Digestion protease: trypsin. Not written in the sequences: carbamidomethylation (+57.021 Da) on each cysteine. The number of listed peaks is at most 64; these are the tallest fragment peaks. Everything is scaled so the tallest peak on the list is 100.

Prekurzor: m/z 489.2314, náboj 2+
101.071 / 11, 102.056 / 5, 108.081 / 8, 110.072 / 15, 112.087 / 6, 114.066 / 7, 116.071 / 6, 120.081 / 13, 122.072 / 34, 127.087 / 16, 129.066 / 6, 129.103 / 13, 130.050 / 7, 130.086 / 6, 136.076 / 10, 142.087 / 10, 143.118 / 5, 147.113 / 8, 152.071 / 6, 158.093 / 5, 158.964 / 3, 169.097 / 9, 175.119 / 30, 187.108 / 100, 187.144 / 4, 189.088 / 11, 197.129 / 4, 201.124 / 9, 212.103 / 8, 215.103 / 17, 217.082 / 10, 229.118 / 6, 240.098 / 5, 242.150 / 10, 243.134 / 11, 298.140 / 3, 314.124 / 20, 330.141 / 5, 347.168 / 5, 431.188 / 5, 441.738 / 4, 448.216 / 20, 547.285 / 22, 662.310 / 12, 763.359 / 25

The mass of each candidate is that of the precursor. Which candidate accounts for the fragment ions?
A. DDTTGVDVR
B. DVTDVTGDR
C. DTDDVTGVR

Answer: B

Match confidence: confident, 99%
Peak identities: y1 (175.12) | y3 (347.17) | y4 (448.22) | y5 (547.29) | y6 (662.31) | y7 (763.36) | b2 (215.10) | y1-NH3 (158.09) | y3-NH3 (330.14) | y4-NH3 (431.19) | b3-H2O (298.14) | a2 (187.11) | internal TD-CO (189.09) | internal VT (201.12) | internal TD (217.08) | Imm-R-NH3 (112.09)